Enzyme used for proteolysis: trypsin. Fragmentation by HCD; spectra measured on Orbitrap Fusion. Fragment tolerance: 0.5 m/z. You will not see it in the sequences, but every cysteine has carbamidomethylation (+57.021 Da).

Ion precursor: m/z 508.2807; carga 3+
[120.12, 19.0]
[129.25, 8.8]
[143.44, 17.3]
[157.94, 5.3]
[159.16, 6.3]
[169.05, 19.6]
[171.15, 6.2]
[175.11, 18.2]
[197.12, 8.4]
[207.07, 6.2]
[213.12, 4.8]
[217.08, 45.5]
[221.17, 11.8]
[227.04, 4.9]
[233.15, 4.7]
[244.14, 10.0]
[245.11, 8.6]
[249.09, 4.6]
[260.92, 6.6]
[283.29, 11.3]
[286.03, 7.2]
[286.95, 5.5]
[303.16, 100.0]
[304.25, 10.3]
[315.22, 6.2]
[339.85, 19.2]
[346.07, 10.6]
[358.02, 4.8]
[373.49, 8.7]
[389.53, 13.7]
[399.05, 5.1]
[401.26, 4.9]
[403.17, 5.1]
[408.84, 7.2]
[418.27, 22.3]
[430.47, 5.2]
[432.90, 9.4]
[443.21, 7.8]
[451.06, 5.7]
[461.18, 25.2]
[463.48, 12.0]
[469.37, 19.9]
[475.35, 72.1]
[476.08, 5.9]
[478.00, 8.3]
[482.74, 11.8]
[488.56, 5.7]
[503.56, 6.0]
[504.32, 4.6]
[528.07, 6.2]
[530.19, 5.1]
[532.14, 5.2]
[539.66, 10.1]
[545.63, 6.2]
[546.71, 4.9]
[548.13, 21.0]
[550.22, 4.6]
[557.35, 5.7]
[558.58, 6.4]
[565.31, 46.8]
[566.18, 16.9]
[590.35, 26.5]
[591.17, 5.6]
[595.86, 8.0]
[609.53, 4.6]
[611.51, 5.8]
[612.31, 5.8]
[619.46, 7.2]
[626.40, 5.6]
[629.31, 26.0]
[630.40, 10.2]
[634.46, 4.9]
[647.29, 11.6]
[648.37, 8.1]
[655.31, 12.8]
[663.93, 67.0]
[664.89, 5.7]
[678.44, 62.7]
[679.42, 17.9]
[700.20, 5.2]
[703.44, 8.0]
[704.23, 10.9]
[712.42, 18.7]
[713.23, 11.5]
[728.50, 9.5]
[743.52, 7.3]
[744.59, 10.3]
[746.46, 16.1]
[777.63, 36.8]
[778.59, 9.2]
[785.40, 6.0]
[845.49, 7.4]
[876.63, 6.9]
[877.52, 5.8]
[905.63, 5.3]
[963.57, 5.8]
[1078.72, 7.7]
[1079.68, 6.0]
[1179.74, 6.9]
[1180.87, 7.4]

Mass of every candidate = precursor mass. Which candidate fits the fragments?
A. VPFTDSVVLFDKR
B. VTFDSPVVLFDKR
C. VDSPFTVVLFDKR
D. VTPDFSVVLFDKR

A.

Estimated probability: 0.99
Labelled peaks:
- F immonium, 120.12
- y1, 175.11
- b2, 197.12
- y4²⁺, 283.29
- y2, 303.16
- y5²⁺, 339.85
- y6²⁺, 389.53
- y3-NH3, 401.26
- y3, 418.27
- y12³⁺, 475.35
- y8²⁺, 482.74
- y4, 565.31
- y4 isotope, 566.18
- y10²⁺, 590.35
- b6-H2O, 629.31
- b6-H2O isotope, 630.40
- b6, 647.29
- y11²⁺, 663.93
- y5, 678.44
- y5 isotope, 679.42
- y12²⁺, 712.42
- b7, 746.46
- y6, 777.63
- y6 isotope, 778.59
- b8, 845.49
- y7, 876.63
- y8, 963.57
- y9, 1078.72
- y9 isotope, 1079.68
- y10, 1179.74